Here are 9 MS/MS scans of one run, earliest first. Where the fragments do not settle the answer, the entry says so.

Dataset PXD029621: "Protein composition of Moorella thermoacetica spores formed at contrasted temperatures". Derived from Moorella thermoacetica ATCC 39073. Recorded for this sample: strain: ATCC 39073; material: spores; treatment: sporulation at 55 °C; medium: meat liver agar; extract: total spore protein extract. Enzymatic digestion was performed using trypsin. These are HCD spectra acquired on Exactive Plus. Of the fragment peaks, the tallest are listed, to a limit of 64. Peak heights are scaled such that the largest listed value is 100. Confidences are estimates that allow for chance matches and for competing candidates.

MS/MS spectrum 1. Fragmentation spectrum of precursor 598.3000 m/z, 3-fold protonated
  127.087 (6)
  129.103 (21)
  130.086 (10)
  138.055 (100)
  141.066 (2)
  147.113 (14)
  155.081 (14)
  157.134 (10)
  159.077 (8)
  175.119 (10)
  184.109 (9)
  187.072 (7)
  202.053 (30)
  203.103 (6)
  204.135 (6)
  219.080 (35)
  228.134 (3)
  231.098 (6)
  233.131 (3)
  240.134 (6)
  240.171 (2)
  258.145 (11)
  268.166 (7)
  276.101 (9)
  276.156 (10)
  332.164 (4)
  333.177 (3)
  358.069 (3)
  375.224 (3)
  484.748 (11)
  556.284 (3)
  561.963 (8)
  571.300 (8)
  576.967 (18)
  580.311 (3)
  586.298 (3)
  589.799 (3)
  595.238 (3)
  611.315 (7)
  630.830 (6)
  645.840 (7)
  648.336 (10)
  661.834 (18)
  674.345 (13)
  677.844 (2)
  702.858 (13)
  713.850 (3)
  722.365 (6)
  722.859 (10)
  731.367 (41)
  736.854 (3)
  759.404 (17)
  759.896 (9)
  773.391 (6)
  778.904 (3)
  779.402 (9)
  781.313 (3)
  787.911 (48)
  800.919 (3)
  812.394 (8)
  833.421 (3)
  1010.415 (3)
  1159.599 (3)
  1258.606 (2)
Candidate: AM(ox)INSTNAEREK(cam)VEK (0.35) / AM(ox)INSTNAE(cam)REKVEK (0.20) / AM(ox)INSTNAERE(cam)KVEK (0.20)
Assignments for the leading candidate: 787.911 y13++, 731.367 y12++, 219.080 b2, 129.103 y1-H2O, 576.967 p-CH4SO+++, 155.081 b2-CH4SO, 147.113 y1, 674.345 y11++, 258.145 y2-H2O, 276.156 y2, 722.859 y12-NH3++, 130.086 y1-NH3, 779.402 y13-NH3++, 571.300 y9-H2O++, 268.166 b3-CH4SO, 630.830 y10++, 722.365 y12-H2O++, 332.164 b3, 580.311 y9++, 375.224 y3, 778.904 y13-H2O++, 1159.599 y9

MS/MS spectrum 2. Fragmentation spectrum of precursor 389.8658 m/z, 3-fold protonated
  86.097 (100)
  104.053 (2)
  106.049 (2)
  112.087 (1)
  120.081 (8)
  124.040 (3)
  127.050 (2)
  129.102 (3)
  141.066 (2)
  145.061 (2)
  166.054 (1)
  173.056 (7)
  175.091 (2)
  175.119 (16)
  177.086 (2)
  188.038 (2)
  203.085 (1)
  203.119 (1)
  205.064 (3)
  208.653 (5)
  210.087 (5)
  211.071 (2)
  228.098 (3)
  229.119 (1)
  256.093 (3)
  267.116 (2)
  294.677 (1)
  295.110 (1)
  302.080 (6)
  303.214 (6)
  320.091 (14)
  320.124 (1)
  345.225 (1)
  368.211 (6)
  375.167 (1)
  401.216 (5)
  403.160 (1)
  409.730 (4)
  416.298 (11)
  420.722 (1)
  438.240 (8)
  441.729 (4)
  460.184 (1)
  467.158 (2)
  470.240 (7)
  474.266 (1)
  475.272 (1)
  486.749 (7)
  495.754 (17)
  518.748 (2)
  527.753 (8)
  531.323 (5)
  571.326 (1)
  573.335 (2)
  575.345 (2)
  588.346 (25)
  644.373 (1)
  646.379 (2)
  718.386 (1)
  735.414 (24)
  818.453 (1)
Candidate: IN(deam)GM(ox)FGDIKR (0.99)
Assignments: 86.097 imm(L/I), 588.346 y5, 735.414 y6, 495.754 y9-CH4SO++, 175.119 y1, 320.091 int(N(deam)GM(ox)), 416.298 y3, 438.240 y8-CH4SO++, 120.081 imm(F), 527.753 y9++, 470.240 y8++, 173.056 int(N(deam)G), 368.211 y6++, 303.214 y2, 531.323 y4, 208.653 y3++, 409.730 y7-CH4SO++, 441.729 y7++, 205.064 int(GM(ox)), 518.748 y9-H2O++, 145.061 int(N(deam)G-CO), 104.053 imm(M), 267.116 int(M(ox)F-CO), 467.158 int(N(deam)GM(ox)F), 818.453 y7-CH4SO, 229.119 b2, 320.124 int(FGD), 718.386 y6-NH3, 112.087 imm(R-NH3), 571.326 y5-NH3, 294.677 y5++, 295.110 int(M(ox)F)

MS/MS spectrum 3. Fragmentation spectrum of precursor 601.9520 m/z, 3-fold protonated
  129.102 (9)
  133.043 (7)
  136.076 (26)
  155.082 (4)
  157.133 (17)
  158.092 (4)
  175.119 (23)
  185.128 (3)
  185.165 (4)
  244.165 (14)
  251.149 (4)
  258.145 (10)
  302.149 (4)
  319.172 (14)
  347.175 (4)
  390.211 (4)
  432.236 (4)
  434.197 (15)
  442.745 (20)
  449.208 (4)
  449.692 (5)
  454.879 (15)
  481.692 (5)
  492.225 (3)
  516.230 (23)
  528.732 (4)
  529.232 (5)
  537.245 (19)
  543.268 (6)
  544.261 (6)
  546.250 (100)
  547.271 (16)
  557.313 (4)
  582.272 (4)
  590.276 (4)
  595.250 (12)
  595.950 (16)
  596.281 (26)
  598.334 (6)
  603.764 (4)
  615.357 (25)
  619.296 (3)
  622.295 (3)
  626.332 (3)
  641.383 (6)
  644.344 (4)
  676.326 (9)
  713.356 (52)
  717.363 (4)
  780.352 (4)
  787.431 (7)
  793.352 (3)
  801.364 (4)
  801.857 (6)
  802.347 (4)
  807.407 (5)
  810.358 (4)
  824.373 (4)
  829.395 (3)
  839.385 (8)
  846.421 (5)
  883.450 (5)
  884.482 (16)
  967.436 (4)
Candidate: unidentified

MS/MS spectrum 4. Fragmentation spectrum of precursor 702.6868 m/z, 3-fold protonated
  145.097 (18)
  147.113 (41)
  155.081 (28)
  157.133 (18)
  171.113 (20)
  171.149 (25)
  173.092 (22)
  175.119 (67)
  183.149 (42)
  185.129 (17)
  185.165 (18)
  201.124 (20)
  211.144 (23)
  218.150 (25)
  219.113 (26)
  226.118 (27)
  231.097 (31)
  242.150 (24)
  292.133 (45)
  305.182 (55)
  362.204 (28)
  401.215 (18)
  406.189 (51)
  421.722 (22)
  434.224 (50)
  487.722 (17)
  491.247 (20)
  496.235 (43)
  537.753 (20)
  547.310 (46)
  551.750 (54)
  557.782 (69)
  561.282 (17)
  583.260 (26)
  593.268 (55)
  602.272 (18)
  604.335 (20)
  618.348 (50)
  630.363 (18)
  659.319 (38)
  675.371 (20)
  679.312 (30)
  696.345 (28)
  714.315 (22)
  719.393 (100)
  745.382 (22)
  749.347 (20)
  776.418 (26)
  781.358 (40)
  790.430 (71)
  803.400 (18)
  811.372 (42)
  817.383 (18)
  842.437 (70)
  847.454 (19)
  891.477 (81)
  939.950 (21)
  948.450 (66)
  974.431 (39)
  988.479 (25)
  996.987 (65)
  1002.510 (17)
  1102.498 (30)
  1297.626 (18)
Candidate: IPGAYH(cam)IDYQTATAIESAK (0.70)
Assignments: 719.393 y7, 891.477 y9, 790.430 y8, 996.987 y18++, 305.182 y3, 434.224 y4, 618.348 y6, 547.310 y5, 183.149 a2, 147.113 y1, 696.345 b6, 226.118 int(PGA), 583.260 int(PGAYH(cam)), 988.479 y18-NH3++, 218.150 y2, 211.144 b2, 939.950 y17-NH3++, 201.124 y2-NH3, 1297.626 y12, 1002.510 y10-NH3

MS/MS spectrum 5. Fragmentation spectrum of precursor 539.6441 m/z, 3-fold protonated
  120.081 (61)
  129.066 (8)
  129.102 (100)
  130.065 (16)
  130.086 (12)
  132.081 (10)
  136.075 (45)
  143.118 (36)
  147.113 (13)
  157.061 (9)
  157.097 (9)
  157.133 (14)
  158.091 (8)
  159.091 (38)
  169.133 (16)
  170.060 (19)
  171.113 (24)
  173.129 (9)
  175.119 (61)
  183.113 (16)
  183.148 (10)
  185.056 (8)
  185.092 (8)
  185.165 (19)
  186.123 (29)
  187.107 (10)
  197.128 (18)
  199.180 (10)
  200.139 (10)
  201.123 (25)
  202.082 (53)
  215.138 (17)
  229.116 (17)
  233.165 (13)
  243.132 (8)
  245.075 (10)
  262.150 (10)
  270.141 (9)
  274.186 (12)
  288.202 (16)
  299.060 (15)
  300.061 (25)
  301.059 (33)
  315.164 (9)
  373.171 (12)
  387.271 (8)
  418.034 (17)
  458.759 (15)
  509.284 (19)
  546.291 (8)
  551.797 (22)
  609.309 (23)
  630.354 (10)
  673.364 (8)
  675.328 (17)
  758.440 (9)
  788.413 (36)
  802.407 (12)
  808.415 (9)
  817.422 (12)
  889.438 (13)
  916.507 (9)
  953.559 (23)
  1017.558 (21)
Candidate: unidentified

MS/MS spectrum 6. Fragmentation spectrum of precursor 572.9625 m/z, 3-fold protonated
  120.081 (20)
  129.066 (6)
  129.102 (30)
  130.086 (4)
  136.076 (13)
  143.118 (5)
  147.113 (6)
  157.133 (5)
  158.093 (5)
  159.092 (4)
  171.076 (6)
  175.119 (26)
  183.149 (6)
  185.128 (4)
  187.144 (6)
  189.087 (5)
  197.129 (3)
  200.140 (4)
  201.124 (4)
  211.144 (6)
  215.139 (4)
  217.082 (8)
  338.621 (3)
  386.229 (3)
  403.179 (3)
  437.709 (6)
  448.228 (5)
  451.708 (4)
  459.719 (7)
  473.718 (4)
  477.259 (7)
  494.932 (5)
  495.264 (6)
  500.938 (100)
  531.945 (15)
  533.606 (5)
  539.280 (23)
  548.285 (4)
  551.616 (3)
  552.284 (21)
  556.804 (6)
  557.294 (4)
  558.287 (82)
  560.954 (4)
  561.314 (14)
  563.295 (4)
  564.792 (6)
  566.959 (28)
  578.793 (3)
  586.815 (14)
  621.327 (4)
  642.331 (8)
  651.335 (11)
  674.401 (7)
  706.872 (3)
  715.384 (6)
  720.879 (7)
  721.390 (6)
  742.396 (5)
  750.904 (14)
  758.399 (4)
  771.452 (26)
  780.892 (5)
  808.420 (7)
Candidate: TDAKEHLLPLLSWR with a calcium ion in place of two protons (+37.947 Da); the site is not settled (0.90)
Assignments: 500.938 y12+++, 566.959 p-H2O+++, 175.119 y1, 771.452 y6, 539.280 y13+++, 750.904 y12++, 561.314 y4, 651.335 y10++, 217.082 b2, 642.331 y10-H2O++, 808.420 y13++, 674.401 y5, 477.259 y11+++, 715.384 y11++, 189.087 a2, 448.228 y3, 742.396 y12-NH3++, 158.093 y1-NH3, 473.718 b8++, 159.092 imm(W), 578.793 b10++, 386.229 y6++, 706.872 y11-NH3++

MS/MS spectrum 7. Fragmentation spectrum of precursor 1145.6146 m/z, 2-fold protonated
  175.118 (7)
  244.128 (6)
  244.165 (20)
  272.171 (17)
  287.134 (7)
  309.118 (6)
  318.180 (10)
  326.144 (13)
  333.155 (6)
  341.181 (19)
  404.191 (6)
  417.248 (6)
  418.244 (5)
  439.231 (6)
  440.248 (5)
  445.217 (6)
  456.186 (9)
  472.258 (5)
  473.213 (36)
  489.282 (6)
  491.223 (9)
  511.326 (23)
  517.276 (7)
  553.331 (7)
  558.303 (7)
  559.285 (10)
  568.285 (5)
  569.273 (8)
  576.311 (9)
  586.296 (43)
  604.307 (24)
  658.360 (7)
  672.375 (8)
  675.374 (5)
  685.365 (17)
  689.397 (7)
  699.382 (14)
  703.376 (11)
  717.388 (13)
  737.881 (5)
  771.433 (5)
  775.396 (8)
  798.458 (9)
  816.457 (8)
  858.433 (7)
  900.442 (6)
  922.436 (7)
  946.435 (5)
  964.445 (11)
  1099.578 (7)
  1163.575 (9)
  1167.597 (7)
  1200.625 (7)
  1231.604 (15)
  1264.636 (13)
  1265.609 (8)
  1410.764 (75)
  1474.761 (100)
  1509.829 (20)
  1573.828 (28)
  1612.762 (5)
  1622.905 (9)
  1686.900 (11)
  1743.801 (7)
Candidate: LSAGAGFIVPITGAIM(ox)TM(diox)PGLPK (0.40)
Assignments: 1474.761 y14, 1410.764 y14-CH4SO, 586.296 b7-H2O, 1573.828 y15, 604.307 b7, 511.326 y5, 244.165 y2, 1509.829 y15-CH4SO, 699.382 b8-H2O, 717.388 b8, 1264.636 y12, 1686.900 y16, 318.180 int(GFI), 576.311 a7, 798.458 b9-H2O, 1163.575 y11, 1622.905 y16-CH4SO, 775.396 y7, 816.457 b9, 1200.625 y12-CH4SO, 553.331 int(PITGAI), 922.436 y8, 689.397 a8, 858.433 y8-CH4SO, 1099.578 y11-CH4SO, 287.134 int(SAGA), 333.155 int(GAGF), 439.231 b6-H2O, 417.248 int(GFIV), 737.881 y14++, 440.248 int(PITGA)

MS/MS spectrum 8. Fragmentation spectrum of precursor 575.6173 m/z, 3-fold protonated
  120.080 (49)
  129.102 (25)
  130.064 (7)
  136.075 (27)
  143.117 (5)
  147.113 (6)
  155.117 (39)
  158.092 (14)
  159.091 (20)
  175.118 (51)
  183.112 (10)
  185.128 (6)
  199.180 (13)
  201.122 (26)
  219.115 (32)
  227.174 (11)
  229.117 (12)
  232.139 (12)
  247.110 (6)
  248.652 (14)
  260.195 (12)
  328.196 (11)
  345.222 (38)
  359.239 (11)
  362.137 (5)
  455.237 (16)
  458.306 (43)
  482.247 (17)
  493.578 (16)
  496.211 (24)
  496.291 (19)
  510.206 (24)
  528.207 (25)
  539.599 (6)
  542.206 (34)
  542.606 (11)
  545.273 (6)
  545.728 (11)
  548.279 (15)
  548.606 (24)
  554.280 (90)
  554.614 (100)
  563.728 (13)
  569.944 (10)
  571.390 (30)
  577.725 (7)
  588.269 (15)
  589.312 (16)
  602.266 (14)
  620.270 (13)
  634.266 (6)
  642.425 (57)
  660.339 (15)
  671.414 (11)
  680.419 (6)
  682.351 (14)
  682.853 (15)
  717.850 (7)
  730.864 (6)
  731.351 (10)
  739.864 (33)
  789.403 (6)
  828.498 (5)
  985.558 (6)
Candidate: M(ox)VDWTIPGEAIILGR with a calcium ion in place of two protons (+37.947 Da) (unlocalised) (0.90)
Assignments: 554.614 p-CH4SO+++ M+1, 554.280 p-CH4SO+++, 642.425 y6, 175.118 y1, 458.306 y4, 345.222 y3, 739.864 y13++, 219.115 a2, 571.390 y5, 159.091 imm(W), 482.247 y9++, 455.237 y12+++, 493.578 y13+++, 589.312 y11++, 682.853 y12++ M+1, 682.351 y12++, 158.092 y1-NH3, 232.139 y2, 328.196 y3-NH3, 731.351 y13-NH3++, 183.112 b2-CH4SO, 247.110 b2, 730.864 y13-H2O++, 789.403 y14++, 362.137 b3

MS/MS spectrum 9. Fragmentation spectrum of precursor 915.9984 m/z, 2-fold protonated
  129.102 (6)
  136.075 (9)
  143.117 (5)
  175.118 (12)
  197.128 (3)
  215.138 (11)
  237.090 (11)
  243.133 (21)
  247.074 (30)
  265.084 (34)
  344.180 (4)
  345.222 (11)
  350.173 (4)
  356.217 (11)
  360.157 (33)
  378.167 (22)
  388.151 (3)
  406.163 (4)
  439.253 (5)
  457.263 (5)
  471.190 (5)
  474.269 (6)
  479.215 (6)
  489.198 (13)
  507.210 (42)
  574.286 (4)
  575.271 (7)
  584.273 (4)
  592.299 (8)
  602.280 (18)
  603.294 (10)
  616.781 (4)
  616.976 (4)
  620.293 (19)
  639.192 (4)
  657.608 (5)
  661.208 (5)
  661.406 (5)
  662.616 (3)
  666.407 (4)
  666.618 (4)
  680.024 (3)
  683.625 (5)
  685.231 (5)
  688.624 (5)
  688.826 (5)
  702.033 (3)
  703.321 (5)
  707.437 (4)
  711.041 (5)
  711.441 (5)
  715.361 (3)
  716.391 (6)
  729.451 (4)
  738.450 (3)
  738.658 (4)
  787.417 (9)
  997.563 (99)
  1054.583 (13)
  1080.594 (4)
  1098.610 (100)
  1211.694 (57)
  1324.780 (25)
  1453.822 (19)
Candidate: M(diox)TIELITPIAIEEGLR (0.90)
Assignments: 1098.610 y10, 997.563 y9, 1211.694 y11, 507.210 b4, 265.084 b2, 360.157 b3-H2O, 247.074 b2-H2O, 1324.780 y12, 378.167 b3, 243.133 int(IE), 1453.822 y13, 620.293 b5, 602.280 b5-H2O, 489.198 b4-H2O, 175.118 y1, 345.222 y3, 356.217 int(IEL), 237.090 a2, 215.138 int(TI), 592.299 a5, 474.269 y4, 479.215 a4, 716.391 y6, 457.263 int(TIEL), 344.180 int(TIE), 1080.594 y10-H2O, 350.173 a3, 197.128 int(TI-H2O), 715.361 b6-H2O